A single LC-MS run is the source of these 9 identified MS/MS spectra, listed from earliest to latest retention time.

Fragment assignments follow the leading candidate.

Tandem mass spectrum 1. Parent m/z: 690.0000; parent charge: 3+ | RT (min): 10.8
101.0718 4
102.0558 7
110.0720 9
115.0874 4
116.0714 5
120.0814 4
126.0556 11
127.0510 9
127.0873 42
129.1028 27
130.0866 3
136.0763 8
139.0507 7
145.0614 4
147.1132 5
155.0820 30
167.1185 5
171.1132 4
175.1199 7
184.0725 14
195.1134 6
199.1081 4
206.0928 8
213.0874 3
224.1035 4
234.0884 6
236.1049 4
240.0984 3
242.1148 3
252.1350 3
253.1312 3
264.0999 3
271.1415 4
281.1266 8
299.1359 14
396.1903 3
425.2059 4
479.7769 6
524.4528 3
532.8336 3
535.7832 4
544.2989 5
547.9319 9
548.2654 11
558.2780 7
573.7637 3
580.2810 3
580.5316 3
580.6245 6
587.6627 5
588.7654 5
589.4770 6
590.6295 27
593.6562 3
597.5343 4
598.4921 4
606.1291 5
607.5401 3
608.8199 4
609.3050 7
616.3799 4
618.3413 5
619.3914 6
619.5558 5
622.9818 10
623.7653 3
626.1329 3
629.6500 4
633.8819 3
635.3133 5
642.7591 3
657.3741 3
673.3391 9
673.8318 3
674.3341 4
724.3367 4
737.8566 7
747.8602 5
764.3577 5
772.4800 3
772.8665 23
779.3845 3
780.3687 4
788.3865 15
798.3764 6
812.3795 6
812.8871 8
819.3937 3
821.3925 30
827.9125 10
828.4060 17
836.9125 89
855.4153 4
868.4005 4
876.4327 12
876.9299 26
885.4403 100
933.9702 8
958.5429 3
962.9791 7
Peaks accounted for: 102.0558 -> imm. E | 127.0510 -> b2-H2O | 127.0873 -> internal-GP-CO | 129.1028 -> y1-H2O | 130.0866 -> y1-NH3 | 145.0614 -> b2 | 147.1132 -> y1 | 155.0820 -> internal-GP | 167.1185 -> internal-PP-CO | 171.1132 -> internal-PT-CO | 184.0725 -> b3-H2O | 195.1134 -> internal-PP | 199.1081 -> internal-PT | 224.1035 -> internal-SGP-H2O | 242.1148 -> internal-SGP | 252.1350 -> internal-GPP | 271.1415 -> a4 | 281.1266 -> b4-H2O | 299.1359 -> b4 | 396.1903 -> b5 | 425.2059 -> internal-PPTE | 479.7769 -> y8++ | 535.7832 -> y9-NH3++ | 544.2989 -> y9++ | 608.8199 -> y10++ | 616.3799 -> y5 | 622.9818 -> y16+++ | 673.3391 -> y11++ | 737.8566 -> y12++ | 772.4800 -> y6 | 779.3845 -> y13-H2O++ | 788.3865 -> y13++ | 827.9125 -> y14-H2O++ | 828.4060 -> y14-NH3++ | 836.9125 -> y14++ | 876.4327 -> y15-H2O++ | 876.9299 -> y15-NH3++ | 885.4403 -> y15++ | 933.9702 -> y16++ | 958.5429 -> y8
Peptide call: GSGPPPTEEEEGERALREK (confidence 0.99)
Elemental formula: C85H138N26O34
Calculated monoisotopic mass: 2066.9869 Da
Share of listed intensity explained: 60%
Neutral mass: 2066.978 Da

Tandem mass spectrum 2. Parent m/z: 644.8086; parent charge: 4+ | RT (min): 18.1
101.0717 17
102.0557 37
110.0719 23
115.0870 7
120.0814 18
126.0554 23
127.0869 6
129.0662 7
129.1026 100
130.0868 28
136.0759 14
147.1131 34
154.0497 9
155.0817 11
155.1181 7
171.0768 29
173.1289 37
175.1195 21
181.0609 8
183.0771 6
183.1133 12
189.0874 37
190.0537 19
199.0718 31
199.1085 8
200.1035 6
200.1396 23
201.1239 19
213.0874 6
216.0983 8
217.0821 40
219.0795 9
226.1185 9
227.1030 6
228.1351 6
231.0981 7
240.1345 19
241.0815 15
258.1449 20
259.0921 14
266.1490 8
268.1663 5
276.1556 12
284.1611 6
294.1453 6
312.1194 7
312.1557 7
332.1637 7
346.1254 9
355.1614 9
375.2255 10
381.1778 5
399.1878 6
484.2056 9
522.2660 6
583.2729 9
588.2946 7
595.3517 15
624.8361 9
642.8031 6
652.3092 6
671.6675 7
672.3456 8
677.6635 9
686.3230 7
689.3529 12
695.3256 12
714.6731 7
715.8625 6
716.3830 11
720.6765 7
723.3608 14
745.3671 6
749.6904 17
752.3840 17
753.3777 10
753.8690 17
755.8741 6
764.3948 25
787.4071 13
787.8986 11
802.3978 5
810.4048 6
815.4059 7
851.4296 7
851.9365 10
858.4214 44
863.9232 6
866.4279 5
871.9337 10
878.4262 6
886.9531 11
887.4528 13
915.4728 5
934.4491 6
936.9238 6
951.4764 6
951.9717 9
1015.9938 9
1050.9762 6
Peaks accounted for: 101.0717 -> imm. Q | 102.0557 -> a1 | 129.1026 -> y1-H2O | 130.0868 -> y1-NH3 | 147.1131 -> y1 | 189.0874 -> a2 | 199.0718 -> b2-H2O | 217.0821 -> b2 | 258.1449 -> y2-H2O | 276.1556 -> y2 | 312.1557 -> b3-H2O | 346.1254 -> internal-SEE | 355.1614 -> internal-PEQ | 375.2255 -> y3 | 399.1878 -> b4-H2O | 484.2056 -> internal-PEQE | 583.2729 -> internal-PEQEV | 677.6635 -> y17+++ | 720.6765 -> y18+++ | 723.3608 -> y12++ | 749.6904 -> y19+++ | 787.4071 -> y13++ | 802.3978 -> b14++ | 851.4296 -> y14++ | 851.9365 -> y14++ M+1 | 858.4214 -> y7 | 878.4262 -> y15-NH3++ | 886.9531 -> y15++ | 887.4528 -> y15++ M+1 | 951.4764 -> y16++ | 951.9717 -> y16++ M+1 | 1015.9938 -> y17++
Peptide call: ESLSEEEAQKMGRKDPEQEVEK (confidence 0.99)
Elemental formula: C105H174N30O43S
Calculated monoisotopic mass: 2575.2072 Da
Share of listed intensity explained: 45%
Neutral mass: 2575.205 Da

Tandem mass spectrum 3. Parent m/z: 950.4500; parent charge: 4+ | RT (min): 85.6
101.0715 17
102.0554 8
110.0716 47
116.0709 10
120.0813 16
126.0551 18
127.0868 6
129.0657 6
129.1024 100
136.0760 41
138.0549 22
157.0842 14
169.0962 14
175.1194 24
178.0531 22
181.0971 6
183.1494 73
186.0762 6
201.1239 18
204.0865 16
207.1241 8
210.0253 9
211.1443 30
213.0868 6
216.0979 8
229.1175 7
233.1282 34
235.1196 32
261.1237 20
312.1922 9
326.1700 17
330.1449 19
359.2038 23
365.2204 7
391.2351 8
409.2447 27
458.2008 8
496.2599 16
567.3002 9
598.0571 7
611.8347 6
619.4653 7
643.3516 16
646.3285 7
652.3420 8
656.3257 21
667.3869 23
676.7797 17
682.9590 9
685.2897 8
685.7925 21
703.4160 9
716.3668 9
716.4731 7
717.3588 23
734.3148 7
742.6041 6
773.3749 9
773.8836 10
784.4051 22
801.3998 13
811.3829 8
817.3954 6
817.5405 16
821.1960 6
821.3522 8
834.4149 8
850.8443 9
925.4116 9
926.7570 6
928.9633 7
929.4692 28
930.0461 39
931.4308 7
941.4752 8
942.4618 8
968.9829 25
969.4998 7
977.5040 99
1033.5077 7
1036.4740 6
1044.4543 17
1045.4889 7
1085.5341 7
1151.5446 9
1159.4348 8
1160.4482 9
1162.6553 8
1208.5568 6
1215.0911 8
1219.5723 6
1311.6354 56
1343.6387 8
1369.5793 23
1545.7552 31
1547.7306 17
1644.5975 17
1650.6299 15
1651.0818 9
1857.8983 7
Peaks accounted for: 101.0715 -> imm. Q | 102.0554 -> imm. E | 110.0716 -> imm. H | 120.0813 -> imm. F | 136.0760 -> imm. Y | 175.1194 -> y1 | 183.1494 -> a2 | 211.1443 -> b2 | 312.1922 -> internal-PLT | 326.1700 -> b3 | 359.2038 -> y3 | 409.2447 -> internal-PPLT | 496.2599 -> y4 | 567.3002 -> y5 | 643.3516 -> internal-PPLTPH | 656.3257 -> y12++ | 676.7797 -> b12-NH3++ | 685.2897 -> b12++ | 685.7925 -> b12++ M+1 | 773.3749 -> y14++ | 773.8836 -> y14++ M+1 | 801.3998 -> y7 | 811.3829 -> b7 | 925.4116 -> b8 | 928.9633 -> y17++ | 929.4692 -> y17++ M+1 | 968.9829 -> y18-NH3++ | 977.5040 -> y18++ | 1208.5568 -> b33+++ | 1215.0911 -> y22++ | 1311.6354 -> y12 | 1369.5793 -> b12 | 1545.7552 -> y14
Peptide call: PIDNFSHNQSNDPYSQPPLTPHPAVNESFAHPSR as its M+1 isotope (confidence 0.90)
Elemental formula: C167H241N49O54
Calculated monoisotopic mass: 3796.7618 Da
Share of listed intensity explained: 47%
Neutral mass: 3797.771 Da (M+1 peak)

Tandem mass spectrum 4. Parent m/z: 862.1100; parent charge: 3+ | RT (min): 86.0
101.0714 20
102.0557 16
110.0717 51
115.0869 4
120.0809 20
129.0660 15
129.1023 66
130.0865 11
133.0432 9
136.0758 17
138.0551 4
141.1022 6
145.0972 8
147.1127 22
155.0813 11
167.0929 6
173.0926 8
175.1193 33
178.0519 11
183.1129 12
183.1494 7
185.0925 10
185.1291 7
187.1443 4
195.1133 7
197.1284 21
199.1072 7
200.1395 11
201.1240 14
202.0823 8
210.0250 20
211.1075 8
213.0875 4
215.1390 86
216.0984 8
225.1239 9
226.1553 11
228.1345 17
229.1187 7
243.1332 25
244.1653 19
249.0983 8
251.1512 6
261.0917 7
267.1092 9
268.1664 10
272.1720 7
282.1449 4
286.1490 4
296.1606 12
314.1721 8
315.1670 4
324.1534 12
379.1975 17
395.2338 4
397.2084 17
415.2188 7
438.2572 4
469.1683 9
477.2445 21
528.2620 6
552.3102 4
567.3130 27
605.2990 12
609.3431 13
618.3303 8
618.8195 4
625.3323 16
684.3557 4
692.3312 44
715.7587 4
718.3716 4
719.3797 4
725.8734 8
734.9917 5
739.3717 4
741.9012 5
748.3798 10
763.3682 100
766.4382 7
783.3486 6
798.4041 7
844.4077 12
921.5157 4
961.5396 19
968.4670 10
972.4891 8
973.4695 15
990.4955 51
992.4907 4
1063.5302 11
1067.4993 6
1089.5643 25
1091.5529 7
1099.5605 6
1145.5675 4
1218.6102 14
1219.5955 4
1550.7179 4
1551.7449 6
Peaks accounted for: 101.0714 -> imm. Q | 102.0557 -> a1 | 110.0717 -> imm. H | 145.0972 -> internal-AT-CO | 155.0813 -> internal-AT-H2O | 173.0926 -> internal-AT | 175.1193 -> y1 | 183.1129 -> internal-LS-H2O | 185.1291 -> internal-IA | 200.1395 -> internal-VQ-CO | 201.1240 -> internal-LS | 202.0823 -> internal-SN | 211.1075 -> internal-EV-H2O | 215.1390 -> a2 | 216.0984 -> internal-SQ | 225.1239 -> b2-H2O | 228.1345 -> internal-VQ | 229.1187 -> internal-EV | 243.1332 -> b2 | 251.1512 -> internal-HL | 261.0917 -> internal-ME | 286.1490 -> y2-NH3 | 296.1606 -> b3-H2O | 314.1721 -> b3 | 315.1670 -> internal-LSN | 397.2084 -> b4-H2O | 415.2188 -> b4 | 477.2445 -> y4 | 552.3102 -> b10-H2O++ | 605.2990 -> y5 | 609.3431 -> b11-H2O++ | 692.3312 -> y6 | 739.3717 -> b13-H2O++ | 748.3798 -> b13++ | 763.3682 -> y7 | 766.4382 -> b7-H2O | 921.5157 -> b8 | 972.4891 -> y9-H2O | 973.4695 -> y9-NH3 | 990.4955 -> y9 | 1089.5643 -> y10 | 1218.6102 -> y11 | 1550.7179 -> y14
Peptide call: EIATLKQHLSNMEVQVASQSSQR (confidence 0.99)
Elemental formula: C107H182N34O38S
Calculated monoisotopic mass: 2583.3075 Da
Share of listed intensity explained: 57%
Neutral mass: 2583.308 Da

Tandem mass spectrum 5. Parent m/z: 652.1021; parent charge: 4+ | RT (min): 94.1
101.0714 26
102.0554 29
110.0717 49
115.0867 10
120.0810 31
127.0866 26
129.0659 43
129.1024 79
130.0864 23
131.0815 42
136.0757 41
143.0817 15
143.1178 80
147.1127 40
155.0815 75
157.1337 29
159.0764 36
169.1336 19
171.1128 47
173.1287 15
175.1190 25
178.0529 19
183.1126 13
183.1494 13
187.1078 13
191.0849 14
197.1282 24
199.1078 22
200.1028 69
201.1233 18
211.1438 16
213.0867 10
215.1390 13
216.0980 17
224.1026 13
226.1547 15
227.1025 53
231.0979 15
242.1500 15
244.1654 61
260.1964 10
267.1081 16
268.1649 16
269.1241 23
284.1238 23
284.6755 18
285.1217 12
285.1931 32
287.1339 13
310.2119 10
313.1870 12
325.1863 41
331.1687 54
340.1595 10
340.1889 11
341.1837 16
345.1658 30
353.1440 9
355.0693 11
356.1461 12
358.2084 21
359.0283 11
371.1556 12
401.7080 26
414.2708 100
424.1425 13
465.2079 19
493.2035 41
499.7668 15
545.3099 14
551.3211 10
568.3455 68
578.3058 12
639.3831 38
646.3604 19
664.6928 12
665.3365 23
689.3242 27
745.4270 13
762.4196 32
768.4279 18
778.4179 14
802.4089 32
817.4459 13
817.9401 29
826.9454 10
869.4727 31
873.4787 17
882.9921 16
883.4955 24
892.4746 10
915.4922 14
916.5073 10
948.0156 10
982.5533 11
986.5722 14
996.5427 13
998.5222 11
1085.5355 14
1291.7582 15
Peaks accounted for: 101.0714 -> a2 | 102.0554 -> imm. E | 110.0717 -> imm. H | 129.0659 -> b2 | 129.1024 -> y1-H2O | 130.0864 -> y1-NH3 | 147.1127 -> y1 | 200.1028 -> b3 | 216.0980 -> internal-ASG | 242.1500 -> internal-GAI | 260.1964 -> y2 | 268.1649 -> internal-PGI | 284.1238 -> internal-GPE | 285.1931 -> a4 | 313.1870 -> b4 | 340.1889 -> internal-PEL | 371.1556 -> internal-SGPE | 414.2708 -> y4 | 545.3099 -> y5 | 578.3058 -> b19+++ | 646.3604 -> y6 | 745.4270 -> y7 | 762.4196 -> y15++ | 817.4459 -> y16-H2O++ | 817.9401 -> y16-NH3++ | 873.4787 -> y8 | 882.9921 -> y17++ | 883.4955 -> y17++ M+1 | 986.5722 -> y9
Peptide call: AGAISASGPELQGAGHSKLQVTMPGIK (confidence 0.99)
Elemental formula: C112H189N33O36S
Calculated monoisotopic mass: 2604.3694 Da
Share of listed intensity explained: 33%
Neutral mass: 2604.379 Da

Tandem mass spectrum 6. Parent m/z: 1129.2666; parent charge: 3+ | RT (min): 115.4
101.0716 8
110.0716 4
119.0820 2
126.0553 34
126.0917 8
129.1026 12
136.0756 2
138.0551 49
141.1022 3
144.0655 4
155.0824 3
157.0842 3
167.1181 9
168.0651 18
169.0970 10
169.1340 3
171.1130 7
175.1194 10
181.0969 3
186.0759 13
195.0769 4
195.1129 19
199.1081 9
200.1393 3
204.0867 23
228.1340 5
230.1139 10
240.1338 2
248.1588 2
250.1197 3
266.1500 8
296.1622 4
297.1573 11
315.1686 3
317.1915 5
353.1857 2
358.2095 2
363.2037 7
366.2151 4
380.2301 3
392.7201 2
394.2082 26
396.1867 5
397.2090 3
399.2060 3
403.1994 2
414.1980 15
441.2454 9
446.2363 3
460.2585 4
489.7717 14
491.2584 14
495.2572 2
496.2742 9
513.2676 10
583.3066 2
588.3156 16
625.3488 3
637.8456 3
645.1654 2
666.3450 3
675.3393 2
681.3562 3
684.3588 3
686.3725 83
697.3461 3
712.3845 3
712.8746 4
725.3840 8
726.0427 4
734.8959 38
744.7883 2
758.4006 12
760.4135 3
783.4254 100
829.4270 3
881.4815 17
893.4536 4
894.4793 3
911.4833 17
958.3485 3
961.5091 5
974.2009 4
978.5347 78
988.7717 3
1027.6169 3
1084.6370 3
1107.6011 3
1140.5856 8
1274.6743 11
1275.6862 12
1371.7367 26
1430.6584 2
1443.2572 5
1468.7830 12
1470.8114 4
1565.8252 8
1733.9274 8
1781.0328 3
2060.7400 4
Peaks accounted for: 101.0716 -> imm. Q | 141.1022 -> internal-PA-CO | 144.0655 -> b1 | 167.1181 -> internal-PP-CO | 169.0970 -> internal-PA | 171.1130 -> internal-AV | 175.1194 -> y1 | 181.0969 -> internal-PT-H2O | 195.1129 -> internal-PP | 199.1081 -> internal-PT | 200.1393 -> internal-QV-CO | 228.1340 -> internal-QV | 240.1338 -> internal-PAA | 266.1500 -> internal-PAP | 296.1622 -> internal-PPT | 297.1573 -> internal-PAQ | 315.1686 -> internal-SQV | 317.1915 -> y3 | 363.2037 -> internal-PAPP | 392.7201 -> y8++ | 394.2082 -> internal-PPAQ | 397.2090 -> internal-PPTT | 414.1980 -> internal-PTSQ | 441.2454 -> y9++ | 446.2363 -> y4 | 460.2585 -> internal-PAPPP | 489.7717 -> y10++ | 491.2584 -> internal-PPPAQ | 496.2742 -> internal-PPTTV | 513.2676 -> internal-PTSQV | 583.3066 -> internal-PPTTVS | 588.3156 -> internal-PPPPAQ | 637.8456 -> y13++ | 686.3725 -> y14++ | 734.8959 -> y15++ | 783.4254 -> y16++ | 881.4815 -> y9 | 961.5091 -> y10-NH3 | 978.5347 -> y10 | 1140.5856 -> b11 | 1274.6743 -> y13 | 1275.6862 -> y13 M+1 | 1371.7367 -> y14 | 1468.7830 -> y15 | 1565.8252 -> y16 | 1733.9274 -> y18
Peptide call: (+42.01)-TQPPTTVSTGKPTSQVPAPPPPAQPPPAAVEAAR (confidence 0.90)
Elemental formula: C150H241N41O48
Calculated monoisotopic mass: 3384.7678 Da
Share of listed intensity explained: 66%
Neutral mass: 3384.778 Da

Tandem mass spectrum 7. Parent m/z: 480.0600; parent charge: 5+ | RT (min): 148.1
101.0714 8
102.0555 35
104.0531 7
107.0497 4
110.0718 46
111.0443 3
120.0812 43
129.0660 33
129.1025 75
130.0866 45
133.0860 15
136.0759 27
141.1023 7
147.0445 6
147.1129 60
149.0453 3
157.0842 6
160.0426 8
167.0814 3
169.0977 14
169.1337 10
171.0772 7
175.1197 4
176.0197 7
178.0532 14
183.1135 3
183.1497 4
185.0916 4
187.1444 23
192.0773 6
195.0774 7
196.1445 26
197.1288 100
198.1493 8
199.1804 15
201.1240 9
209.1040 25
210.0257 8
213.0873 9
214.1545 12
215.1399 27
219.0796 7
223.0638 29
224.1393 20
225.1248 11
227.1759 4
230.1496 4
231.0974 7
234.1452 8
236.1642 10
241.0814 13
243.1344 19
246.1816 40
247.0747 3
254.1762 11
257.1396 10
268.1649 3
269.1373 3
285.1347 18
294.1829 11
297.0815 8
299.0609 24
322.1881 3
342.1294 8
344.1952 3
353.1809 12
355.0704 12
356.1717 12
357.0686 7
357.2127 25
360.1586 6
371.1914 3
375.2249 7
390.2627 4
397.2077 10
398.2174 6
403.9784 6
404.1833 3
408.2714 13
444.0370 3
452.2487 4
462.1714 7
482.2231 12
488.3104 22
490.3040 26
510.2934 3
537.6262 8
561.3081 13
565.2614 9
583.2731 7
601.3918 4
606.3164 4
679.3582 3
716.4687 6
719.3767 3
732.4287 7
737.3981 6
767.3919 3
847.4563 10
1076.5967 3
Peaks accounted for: 101.0714 -> a1 | 102.0555 -> imm. E | 104.0531 -> imm. M | 110.0718 -> imm. H | 120.0812 -> imm. F | 129.1025 -> y1-H2O | 130.0866 -> y1-NH3 | 147.1129 -> y1 | 214.1545 -> a2 | 224.1393 -> b2-H2O | 225.1248 -> b2-NH3 | 246.1816 -> y2 | 322.1881 -> internal-LAH | 353.1809 -> b3-H2O | 356.1717 -> internal-AHF | 357.2127 -> y3-H2O | 360.1586 -> internal-DML | 371.1914 -> b3 | 375.2249 -> y3 | 398.2174 -> internal-FHL | 482.2231 -> b4-H2O | 488.3104 -> y4 | 537.6262 -> y13+++ | 561.3081 -> y14+++ | 583.2731 -> b5-H2O | 601.3918 -> y5 | 732.4287 -> y6 | 737.3981 -> y12++ | 767.3919 -> b7-H2O | 847.4563 -> y7 | 1076.5967 -> y9
Peptide call: QIEETLAHFHLTKDMLLEVK as its M+1 isotope (confidence 0.90)
Elemental formula: C108H175N27O32S
Calculated monoisotopic mass: 2394.2617 Da
Share of listed intensity explained: 43%
Neutral mass: 2395.264 Da (M+1 peak)

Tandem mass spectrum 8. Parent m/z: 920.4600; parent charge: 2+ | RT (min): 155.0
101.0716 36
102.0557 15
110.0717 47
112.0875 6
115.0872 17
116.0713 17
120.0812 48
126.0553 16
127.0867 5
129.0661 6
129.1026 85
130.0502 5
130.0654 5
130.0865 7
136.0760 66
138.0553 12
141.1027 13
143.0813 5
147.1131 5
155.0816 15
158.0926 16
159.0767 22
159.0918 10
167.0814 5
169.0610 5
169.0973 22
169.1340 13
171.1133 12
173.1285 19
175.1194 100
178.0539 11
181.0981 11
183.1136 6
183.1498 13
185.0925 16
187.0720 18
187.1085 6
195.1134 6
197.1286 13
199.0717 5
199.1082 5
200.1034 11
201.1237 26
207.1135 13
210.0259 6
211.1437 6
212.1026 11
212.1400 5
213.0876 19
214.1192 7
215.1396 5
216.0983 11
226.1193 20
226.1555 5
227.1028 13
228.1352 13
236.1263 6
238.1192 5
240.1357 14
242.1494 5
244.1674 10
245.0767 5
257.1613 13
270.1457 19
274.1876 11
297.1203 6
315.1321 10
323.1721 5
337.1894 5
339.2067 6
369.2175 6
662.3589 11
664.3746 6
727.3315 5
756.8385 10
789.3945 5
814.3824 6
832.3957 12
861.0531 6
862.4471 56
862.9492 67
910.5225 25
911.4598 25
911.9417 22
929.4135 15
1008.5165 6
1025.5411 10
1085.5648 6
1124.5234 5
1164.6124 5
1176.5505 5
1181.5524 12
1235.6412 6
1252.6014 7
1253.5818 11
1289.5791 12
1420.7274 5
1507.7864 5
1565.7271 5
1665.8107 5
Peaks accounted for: 101.0716 -> imm. Q | 112.0875 -> imm. R-NH3 | 120.0812 -> imm. F | 136.0760 -> imm. Y | 158.0926 -> y1-NH3 | 159.0767 -> a2 | 169.0610 -> b2-H2O | 175.1194 -> y1 | 187.0720 -> b2 | 257.1613 -> y2-NH3 | 274.1876 -> y2 | 297.1203 -> b3-H2O | 315.1321 -> b3 | 662.3589 -> y11++ | 664.3746 -> y5 | 814.3824 -> b8 | 862.4471 -> y15++ | 862.9492 -> y15++ M+1 | 910.5225 -> y7 | 911.4598 -> precursor-NH3++ | 929.4135 -> b9 | 1008.5165 -> y8-NH3 | 1025.5411 -> y8 | 1164.6124 -> y9-NH3 | 1235.6412 -> y10-NH3 | 1289.5791 -> b12 | 1420.7274 -> y12-NH3 | 1507.7864 -> y13-NH3 | 1565.7271 -> b14
Peptide call: DAQSNAARDFVNYLVR as its M+1 isotope (confidence 0.90)
Elemental formula: C79H123N25O26
Calculated monoisotopic mass: 1837.9071 Da
Share of listed intensity explained: 43%
Neutral mass: 1838.905 Da (M+1 peak)

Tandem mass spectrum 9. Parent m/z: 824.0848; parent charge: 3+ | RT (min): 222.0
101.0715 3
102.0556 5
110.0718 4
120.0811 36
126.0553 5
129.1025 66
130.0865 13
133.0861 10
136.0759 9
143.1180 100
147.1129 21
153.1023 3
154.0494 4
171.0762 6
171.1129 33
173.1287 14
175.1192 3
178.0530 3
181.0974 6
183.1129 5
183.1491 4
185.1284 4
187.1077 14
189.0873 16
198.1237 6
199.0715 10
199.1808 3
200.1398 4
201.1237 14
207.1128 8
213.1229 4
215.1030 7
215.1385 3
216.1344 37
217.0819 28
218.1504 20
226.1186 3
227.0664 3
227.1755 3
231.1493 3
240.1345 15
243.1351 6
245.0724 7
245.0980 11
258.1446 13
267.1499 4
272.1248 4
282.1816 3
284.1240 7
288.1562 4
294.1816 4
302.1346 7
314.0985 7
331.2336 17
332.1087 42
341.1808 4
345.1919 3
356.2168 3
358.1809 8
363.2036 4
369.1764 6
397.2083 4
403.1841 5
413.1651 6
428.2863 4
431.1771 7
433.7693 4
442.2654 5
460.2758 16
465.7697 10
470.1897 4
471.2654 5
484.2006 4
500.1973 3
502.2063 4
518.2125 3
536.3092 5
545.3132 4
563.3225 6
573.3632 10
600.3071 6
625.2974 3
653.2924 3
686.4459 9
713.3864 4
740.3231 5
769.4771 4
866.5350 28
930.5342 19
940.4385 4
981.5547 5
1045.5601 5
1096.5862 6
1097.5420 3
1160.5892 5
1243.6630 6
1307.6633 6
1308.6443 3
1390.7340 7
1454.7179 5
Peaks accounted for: 102.0556 -> imm. E | 120.0811 -> imm. F | 129.1025 -> y1-H2O | 130.0865 -> y1-NH3 | 143.1180 -> a2 | 147.1129 -> y1 | 153.1023 -> b2-H2O | 171.1129 -> b2 | 185.1284 -> internal-LA | 187.1077 -> internal-VS | 189.0873 -> internal-SE-CO | 198.1237 -> internal-SK-H2O | 199.0715 -> internal-SE-H2O | 199.1808 -> internal-LL-CO | 200.1398 -> y2-H2O | 201.1237 -> y2-NH3 | 215.1030 -> internal-DV | 215.1385 -> internal-LE-CO | 216.1344 -> internal-SK | 217.0819 -> internal-SE | 218.1504 -> y2 | 227.1755 -> internal-LL | 240.1345 -> b3-H2O | 243.1351 -> internal-LE | 245.0980 -> internal-PM(+15.99) | 258.1446 -> b3 | 284.1240 -> internal-DVS-H2O | 288.1562 -> internal-SIS | 302.1346 -> internal-DVS | 314.0985 -> internal-SED-H2O | 331.2336 -> y3 | 332.1087 -> internal-SED | 345.1919 -> internal-SKF-H2O | 356.2168 -> internal-LLE | 358.1809 -> internal-PM(+15.99)L | 363.2036 -> internal-SKF | 369.1764 -> b4-H2O | 431.1771 -> internal-SEDV | 433.7693 -> y8-CH4SO++ | 442.2654 -> y4-H2O | 460.2758 -> y4 | 465.7697 -> y8++ | 471.2654 -> internal-PM(+15.99)LL | 484.2006 -> b5-H2O | 573.3632 -> y5 | 600.3071 -> internal-PM(+15.99)LLE | 686.4459 -> y6 | 713.3864 -> internal-PM(+15.99)LLEL | 769.4771 -> y7-CH4SO | 866.5350 -> y8-CH4SO | 930.5342 -> y8 | 940.4385 -> b17-H2O++ | 1045.5601 -> y9 | 1096.5862 -> y10-CH4SO | 1160.5892 -> y10 | 1243.6630 -> y11-CH4SO | 1307.6633 -> y11 | 1390.7340 -> y12-CH4SO | 1454.7179 -> y12
Peptide call: GLSEDVSISKFFDDPM(+15.99)LLELAK (confidence 0.99)
Elemental formula: C111H176N24O37S
Calculated monoisotopic mass: 2469.2349 Da
Share of listed intensity explained: 80%
Neutral mass: 2469.233 Da

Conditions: The sample was taken from Homo sapiens. The study maps proteome changes in primary human peripheral blood mononuclear cells upon inflammatory stimulation and subsequent dexamethasone treatment. This dataset holds the nuclear protein fraction of untreated control cells from three donors, each split into four fractions and measured twice. The sample: material: peripheral blood mononuclear cells; treatment: untreated control; extract: nuclear proteins; method: Q Exactive LC-MS/MS. Digestion enzyme: trypsin. The data were collected using HCD fragmentation.